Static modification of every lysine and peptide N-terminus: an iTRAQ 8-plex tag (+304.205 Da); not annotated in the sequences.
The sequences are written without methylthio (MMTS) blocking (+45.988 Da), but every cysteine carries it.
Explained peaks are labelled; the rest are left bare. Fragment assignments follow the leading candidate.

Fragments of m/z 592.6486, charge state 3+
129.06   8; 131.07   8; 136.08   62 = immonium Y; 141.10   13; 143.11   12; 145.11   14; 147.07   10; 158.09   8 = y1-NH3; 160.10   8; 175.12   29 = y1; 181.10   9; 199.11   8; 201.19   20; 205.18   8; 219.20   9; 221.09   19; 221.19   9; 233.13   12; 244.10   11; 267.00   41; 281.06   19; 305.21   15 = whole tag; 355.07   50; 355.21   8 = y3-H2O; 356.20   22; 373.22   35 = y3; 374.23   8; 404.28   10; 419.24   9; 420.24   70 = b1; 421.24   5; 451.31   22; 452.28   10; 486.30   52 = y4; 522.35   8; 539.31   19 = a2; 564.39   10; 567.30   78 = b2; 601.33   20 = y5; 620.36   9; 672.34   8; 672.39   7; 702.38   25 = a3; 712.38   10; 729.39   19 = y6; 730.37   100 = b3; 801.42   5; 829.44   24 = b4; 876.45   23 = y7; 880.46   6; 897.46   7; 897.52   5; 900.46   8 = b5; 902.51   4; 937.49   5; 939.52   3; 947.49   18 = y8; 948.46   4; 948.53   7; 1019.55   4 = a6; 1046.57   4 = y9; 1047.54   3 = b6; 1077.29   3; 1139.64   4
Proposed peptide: DFYVAFQDLPTR
Assignment confidence: very high
Lower-ranked matches: none close
Modified residues: only the fixed ones
Monoisotopic mass: 1774.9197 Da
Error: +2.4 ppm
Backbone bonds with an ion: 10 of 11
Organism: Homo sapiens

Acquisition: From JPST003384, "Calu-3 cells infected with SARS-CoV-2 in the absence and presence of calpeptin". Origin (species): Homo sapiens. Conditions of this sample: strain: Calu-3; material: cells. Enzymatic digestion was performed using trypsin. Spectra were acquired on TripleTOF 5600.